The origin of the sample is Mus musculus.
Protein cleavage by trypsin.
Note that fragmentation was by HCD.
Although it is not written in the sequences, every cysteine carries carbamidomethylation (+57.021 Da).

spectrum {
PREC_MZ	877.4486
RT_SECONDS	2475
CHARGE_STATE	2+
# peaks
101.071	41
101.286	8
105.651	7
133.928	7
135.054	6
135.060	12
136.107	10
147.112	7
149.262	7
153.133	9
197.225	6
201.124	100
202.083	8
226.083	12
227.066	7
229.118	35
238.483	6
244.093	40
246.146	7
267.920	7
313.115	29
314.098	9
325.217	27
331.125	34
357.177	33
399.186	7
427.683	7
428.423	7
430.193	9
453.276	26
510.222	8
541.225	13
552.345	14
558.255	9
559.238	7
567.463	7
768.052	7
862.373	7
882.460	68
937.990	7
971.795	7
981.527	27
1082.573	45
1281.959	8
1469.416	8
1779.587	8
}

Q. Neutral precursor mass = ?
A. Neutral mass = 2 × (m/z − 1.00728) = 1752.883 Da.

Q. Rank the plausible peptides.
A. DIQDSLTVSNEVQTAK(+6) (prob. 99%)

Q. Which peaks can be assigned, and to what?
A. 101.071 [immonium Q]; 136.107 [y1-17]; 153.133 [y1]; 201.124 [a2]; 202.083 [internal SN]; 229.118 [b2]; 244.093 [internal QD]; 313.115 [internal QDS-18]; 325.217 [y3]; 331.125 [internal QDS]; 357.177 [b3]; 430.193 [internal VSNE]; 453.276 [y4]; 541.225 [b5-18]; 552.345 [y5]; 559.238 [b5]; 882.460 [y8]; 981.527 [y9]; 1082.573 [y10]

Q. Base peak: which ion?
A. Assignment for m/z 201.124: a2, i.e. the first 2 residues (DI), charge 1+, minus CO.